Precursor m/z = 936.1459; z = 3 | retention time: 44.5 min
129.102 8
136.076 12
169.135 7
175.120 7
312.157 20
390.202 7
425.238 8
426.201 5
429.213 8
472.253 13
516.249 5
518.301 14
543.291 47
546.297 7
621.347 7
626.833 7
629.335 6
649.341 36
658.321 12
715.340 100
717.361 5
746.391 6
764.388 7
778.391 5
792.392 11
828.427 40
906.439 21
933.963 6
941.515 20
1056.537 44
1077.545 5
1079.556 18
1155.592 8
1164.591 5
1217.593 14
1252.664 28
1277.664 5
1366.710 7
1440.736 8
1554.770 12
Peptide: MKEFLPPYASLYNPVDLIGDAPAER
Est. probability: 99%
Modified residues: none
Calculated monoisotopic mass: 2805.4048 Da
Precursor error: +4.0 ppm
Explained intensity: 85%
Cleavages seen: 16 of 24
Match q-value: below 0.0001
Protein match: Acyl-CoA synthetase (C3Y92_09500, A0A4P6HLJ4)
Measured neutral mass: 2805.416 Da
Annotation: 136.076 Y immonium, 175.120 y1, 312.157 PVD internal, 390.202 EFL internal, 425.238 PVDL internal, 426.201 NPVD internal, 429.213 PPYA internal, 472.253 y4, 516.249 PPYAS internal, 518.301 KEFL internal, 543.291 y5, 621.347 a5, 626.833 y12++, 629.335 PPYASL internal, 649.341 b5, 658.321 y6, 715.340 y7, 746.391 b6, 828.427 y8, 941.515 y9, 1056.537 y10, 1077.545 b9, 1079.556 y20++, 1155.592 y11, 1164.591 b10, 1252.664 y12, 1277.664 b11, 1366.710 y13, 1440.736 b12, 1554.770 b13

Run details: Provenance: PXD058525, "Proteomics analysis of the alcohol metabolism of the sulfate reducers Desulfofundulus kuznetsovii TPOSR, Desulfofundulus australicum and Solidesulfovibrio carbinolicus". Recorded for this sample: material: cells; genotype: wild type; treatment: electron donor: methanol; dose: 20 mM; medium: sulfate basal medium with cobalt and vitamin B12; time: mid-exponential phase. The proteins had been digested by trypsin. Mass spectrometer Orbitrap Exploris 480, fragmentation HCD.